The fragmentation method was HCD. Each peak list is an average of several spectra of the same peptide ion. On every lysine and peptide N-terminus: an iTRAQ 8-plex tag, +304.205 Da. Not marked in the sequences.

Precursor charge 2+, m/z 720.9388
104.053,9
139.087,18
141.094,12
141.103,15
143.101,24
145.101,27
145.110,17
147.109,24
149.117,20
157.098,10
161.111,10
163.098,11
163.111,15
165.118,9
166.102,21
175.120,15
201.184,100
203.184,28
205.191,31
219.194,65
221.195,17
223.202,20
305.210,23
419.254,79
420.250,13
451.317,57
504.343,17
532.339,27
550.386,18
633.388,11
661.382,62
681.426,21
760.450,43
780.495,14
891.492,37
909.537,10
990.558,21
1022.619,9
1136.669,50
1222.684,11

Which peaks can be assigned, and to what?
104.053 Imm-M
305.210 intact tag
419.254 b1
420.250 b1 iso1
451.317 y1
504.343 a2
532.339 b2
550.386 y2
633.388 a3
661.382 b3
681.426 y3
760.450 b4
780.495 y4
891.492 b5
909.537 y5
990.558 b6
1022.619 y6

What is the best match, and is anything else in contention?
NLEVMVK
Estimated probability: 0.99

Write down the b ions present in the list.
b1, b2, b3, b4, b5 and b6.

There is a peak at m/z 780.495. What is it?
m/z 780.495 is labelled y4, which refers to the last 4 residues (VMVK), charge 1+.